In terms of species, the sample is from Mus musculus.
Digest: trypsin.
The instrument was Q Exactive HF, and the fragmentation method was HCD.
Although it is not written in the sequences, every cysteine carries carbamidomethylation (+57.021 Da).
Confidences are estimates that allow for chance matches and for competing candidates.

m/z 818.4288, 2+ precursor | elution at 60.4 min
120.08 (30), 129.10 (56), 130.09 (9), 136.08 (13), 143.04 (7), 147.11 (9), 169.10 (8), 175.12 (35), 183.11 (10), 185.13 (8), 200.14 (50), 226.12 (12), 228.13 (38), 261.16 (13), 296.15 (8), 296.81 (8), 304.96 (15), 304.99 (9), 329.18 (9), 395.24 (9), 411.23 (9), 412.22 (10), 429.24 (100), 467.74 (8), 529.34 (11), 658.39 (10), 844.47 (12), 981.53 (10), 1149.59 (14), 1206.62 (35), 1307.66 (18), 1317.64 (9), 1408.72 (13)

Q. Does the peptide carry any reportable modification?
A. No, none to report.

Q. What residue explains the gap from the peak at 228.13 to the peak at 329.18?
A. It works out to 101.05, which fits threonine (T) (residue mass 101.05).

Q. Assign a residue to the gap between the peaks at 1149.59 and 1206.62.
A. The gap equals 57.03 and corresponds to glycine (G), which has a residue mass of 57.02.

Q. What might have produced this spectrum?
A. NLTTGPAHWELLQR - near certain, 99%

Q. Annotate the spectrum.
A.
200.14: a2
228.13: b2
175.12: y1
1206.62: y10
1307.66: y11
1149.59: y9
1408.72: y12
844.47: y6
226.12: internal GPA
529.34: y4
412.22: b4-H2O
981.53: y7
658.39: y5
329.18: b3
169.10: internal PA

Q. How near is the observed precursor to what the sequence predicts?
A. The calculated m/z comes out at 818.4337, for an error of -6.0 ppm.

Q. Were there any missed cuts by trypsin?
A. No missed cleavages.

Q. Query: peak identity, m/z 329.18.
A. The peak at m/z 329.18 comes from b3, that is, the first 3 residues (NLT), charge 1+.